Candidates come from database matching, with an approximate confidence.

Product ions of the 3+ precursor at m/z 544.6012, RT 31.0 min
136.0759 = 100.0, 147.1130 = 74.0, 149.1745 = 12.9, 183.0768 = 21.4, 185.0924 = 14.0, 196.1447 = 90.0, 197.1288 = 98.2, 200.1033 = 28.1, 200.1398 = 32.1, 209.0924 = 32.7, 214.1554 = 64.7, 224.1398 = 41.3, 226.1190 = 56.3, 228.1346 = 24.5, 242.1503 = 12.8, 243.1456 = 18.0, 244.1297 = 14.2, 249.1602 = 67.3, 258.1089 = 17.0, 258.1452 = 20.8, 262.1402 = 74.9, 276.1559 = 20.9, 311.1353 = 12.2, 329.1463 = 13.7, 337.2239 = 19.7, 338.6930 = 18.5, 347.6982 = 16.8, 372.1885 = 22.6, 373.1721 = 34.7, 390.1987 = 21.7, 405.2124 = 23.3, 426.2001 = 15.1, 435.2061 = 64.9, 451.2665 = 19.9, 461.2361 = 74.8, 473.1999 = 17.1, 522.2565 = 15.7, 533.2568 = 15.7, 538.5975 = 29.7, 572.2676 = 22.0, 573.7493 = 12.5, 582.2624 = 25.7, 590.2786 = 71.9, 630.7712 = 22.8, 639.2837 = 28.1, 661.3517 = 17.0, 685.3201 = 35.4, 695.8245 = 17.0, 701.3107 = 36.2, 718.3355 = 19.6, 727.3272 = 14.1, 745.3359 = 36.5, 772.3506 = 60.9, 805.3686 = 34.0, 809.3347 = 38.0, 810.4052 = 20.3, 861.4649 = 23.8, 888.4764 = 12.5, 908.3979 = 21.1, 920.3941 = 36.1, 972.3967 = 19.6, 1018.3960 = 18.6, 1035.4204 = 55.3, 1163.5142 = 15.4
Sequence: QIINKDDSQEAQDK
Match probability: 0.99
Next best: none
PTMs: none
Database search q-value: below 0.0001
Protein: Tetratricopeptide repeat protein (HMPREF0397_0477, D5RB92)
Position in protein: 119-132
Organism: Fusobacterium nucleatum
Residues whose order the peaks leave open: Q1-I2
Labelled peaks: 147.1130 -> y1, 262.1402 -> y2, 390.1987 -> y3, 461.2361 -> y4, 590.2786 -> y5, 718.3355 -> y6, 805.3686 -> y7, 920.3941 -> y8, 1035.4204 -> y9, 1163.5142 -> y10, 582.2624 -> y10 2+, 639.2837 -> y11 2+, 695.8245 -> y12 2+, 242.1503 -> b2, 244.1297 -> y2-H2O, 372.1885 -> y3-H2O, 373.1721 -> y3-NH3, 572.2676 -> y5-H2O, 701.3107 -> y6-NH3, 1018.3960 -> y9-NH3, 573.7493 -> y10-NH3 2+, 630.7712 -> y11-NH3 2+, 224.1398 -> b2-H2O, 337.2239 -> b3-H2O, 451.2665 -> b4-H2O, 347.6982 -> b6-H2O 2+, 810.4052 -> b7-NH3, 405.2124 -> b7-H2O 2+, 214.1554 -> a2, 538.5975 -> prec-H2O 3+, 200.1033 -> int(AQ), 200.1398 -> int(IN-CO), 228.1346 -> int(IN), 243.1456 -> int(NK), 258.1089 -> int(QE), 311.1353 -> int(QEA-H2O), 329.1463 -> int(QEA), 473.1999 -> int(NKDD)

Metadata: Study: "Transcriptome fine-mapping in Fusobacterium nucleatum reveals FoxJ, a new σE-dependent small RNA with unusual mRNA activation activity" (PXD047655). organism=Fusobacterium nucleatum subsp. nucleatum ATCC 23726. The sample: strain: ATCC 23726; material: cells; genome: NZ_CP028109.1. The peptides come from proteins digested with trypsin. Run on Orbitrap Fusion, fragmented with HCD.